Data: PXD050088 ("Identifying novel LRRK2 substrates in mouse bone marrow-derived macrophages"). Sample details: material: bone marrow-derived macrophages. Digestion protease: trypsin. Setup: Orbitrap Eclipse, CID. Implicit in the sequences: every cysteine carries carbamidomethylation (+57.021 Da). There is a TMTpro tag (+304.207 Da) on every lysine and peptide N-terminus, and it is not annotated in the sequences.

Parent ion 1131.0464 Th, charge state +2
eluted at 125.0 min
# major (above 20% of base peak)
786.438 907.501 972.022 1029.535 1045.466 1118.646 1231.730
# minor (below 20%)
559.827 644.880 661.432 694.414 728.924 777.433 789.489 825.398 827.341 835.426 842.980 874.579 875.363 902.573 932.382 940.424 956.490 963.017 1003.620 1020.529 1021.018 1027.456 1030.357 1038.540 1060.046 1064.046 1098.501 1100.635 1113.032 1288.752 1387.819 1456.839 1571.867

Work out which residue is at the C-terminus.
Serine (S)

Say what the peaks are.
1030.357 → y9
661.432 → b3 +RTV
789.489 → b4 +Q
902.573 → b5 +L
1003.620 → b6 +T
1118.646 → b7 +D
1231.730 → b8 +L
1288.752 → b9 +G
644.880 → b9++
1387.819 → b10 +V
694.414 → b10++
835.426 → b12++ +S[Phospho]D
956.490 → b14++ +LE
1021.018 → b15++ +E
875.363 → y8-H3PO4
932.382 → y9-H3PO4
1045.466 → y10-H3PO4
1100.635 → b7-H2O
1456.839 → b11-H3PO4
728.924 → b11-H3PO4++
1571.867 → b12-H3PO4
786.438 → b12-H3PO4++
842.980 → b13-H3PO4++
907.501 → b14-H3PO4++
972.022 → b15-H3PO4++
1029.535 → b16-H3PO4++
874.579 → a5

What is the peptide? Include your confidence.
RTVQLTDLGVS[Phospho]DLEEDS (confidence 99%)

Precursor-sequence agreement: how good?
By calculation the m/z is 1131.0471, which means an error of -0.6 ppm.